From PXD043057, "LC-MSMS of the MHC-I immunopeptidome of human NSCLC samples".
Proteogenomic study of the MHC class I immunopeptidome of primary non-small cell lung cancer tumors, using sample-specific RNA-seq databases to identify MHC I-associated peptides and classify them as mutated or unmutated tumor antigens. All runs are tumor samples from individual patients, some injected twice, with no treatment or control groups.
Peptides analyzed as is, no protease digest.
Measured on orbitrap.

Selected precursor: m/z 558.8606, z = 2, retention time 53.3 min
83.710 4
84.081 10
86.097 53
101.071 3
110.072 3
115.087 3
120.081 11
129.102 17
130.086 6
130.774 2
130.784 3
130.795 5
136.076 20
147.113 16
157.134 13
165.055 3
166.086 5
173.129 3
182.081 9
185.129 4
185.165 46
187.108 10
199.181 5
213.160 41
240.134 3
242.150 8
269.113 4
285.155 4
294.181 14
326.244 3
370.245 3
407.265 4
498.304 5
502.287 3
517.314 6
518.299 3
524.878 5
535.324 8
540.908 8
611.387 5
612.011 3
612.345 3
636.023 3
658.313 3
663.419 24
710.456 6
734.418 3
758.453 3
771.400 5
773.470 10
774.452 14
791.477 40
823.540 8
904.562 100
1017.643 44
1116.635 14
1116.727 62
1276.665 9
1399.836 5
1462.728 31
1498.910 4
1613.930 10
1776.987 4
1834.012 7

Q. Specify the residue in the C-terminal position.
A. Lysine (K).

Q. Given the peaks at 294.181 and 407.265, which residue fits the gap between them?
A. Observed difference: 113.084. Matching residue: leucine or isoleucine (L/I). Residue mass: 113.084.

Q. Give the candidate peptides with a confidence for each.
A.
#1 VLIQKQIFK (confidence 99%)

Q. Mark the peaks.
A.
  904.562 y7
  86.097 immonium L/I
  185.165 a2
  1017.643 y8
  213.160 b2
  791.477 y6
  663.419 y5
  129.102 y1-H2O
  147.113 y1
  774.452 y6-NH3
  294.181 y2
  120.081 immonium F
  84.081 immonium K-NH3
  535.324 y4
  242.150 IQ internal
  823.540 b7
  710.456 b6
  130.086 y1-NH3
  517.314 y4-H2O
  498.304 IQKQ internal
  407.265 y3
  101.071 immonium Q
  370.245 IQK internal
  326.244 b3
  518.299 y4-NH3

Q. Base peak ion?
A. The m/z 904.562 peak is y7, meaning the last 7 residues (IQKQIFK), charge 1+.

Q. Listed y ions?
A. y1, y2, y3, y4, y5, y6, y7 and y8.

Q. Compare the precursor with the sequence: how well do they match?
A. theoretical_mz=558.8606; error=0.0 ppm.